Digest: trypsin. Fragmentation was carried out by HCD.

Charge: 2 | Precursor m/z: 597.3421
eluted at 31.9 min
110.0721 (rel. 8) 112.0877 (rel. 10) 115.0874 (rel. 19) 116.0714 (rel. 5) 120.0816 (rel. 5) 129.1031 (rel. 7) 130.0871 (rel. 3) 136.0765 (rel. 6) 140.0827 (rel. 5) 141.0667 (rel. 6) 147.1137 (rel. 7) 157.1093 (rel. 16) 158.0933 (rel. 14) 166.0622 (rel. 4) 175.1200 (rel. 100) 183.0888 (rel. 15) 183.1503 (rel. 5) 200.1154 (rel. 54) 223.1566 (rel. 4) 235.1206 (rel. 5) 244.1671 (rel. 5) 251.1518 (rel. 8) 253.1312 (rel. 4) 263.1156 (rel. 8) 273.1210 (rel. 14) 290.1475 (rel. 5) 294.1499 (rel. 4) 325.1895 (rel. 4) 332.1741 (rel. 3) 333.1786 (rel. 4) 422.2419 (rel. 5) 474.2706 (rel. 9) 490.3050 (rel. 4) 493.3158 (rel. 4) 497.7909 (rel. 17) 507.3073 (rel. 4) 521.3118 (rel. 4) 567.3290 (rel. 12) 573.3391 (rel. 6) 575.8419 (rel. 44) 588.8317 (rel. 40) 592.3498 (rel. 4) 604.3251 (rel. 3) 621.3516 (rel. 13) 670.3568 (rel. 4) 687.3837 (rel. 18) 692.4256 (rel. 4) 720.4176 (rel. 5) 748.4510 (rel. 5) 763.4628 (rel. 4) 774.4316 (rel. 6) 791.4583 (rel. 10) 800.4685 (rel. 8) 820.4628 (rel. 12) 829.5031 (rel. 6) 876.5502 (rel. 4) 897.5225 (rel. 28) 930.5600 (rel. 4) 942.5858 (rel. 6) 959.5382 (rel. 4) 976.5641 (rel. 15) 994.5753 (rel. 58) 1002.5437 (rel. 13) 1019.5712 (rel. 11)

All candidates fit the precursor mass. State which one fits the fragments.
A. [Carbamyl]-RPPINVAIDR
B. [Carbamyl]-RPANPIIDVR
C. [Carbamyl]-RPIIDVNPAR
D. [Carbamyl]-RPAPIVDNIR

Choice A, [Carbamyl]-RPPINVAIDR. Matched b and y ions per candidate: 15 for A, 6 for B, 6 for C and 6 for D.

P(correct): 0.99
Labelled peaks:
imm(R-NH3): 112.0877
y1-H2O: 157.1093
y1-NH3: 158.0933
y1: 175.1200
b1: 200.1154
y2-NH3: 273.1210
y2: 290.1475
int PIN: 325.1895
int PPIN: 422.2419
y4: 474.2706
y9++: 497.7909
b4: 507.3073
int PPINV: 521.3118
y5: 573.3391
p-NH3++: 588.8317
int PPINVA: 592.3498
b5-NH3: 604.3251
b5: 621.3516
y6-NH3: 670.3568
y6: 687.3837
a6: 692.4256
b6: 720.4176
a7: 763.4628
b7-NH3: 774.4316
b7: 791.4583
y7: 800.4685
y8: 897.5225
y9-H2O: 976.5641
y9: 994.5753
b9-NH3: 1002.5437
b9: 1019.5712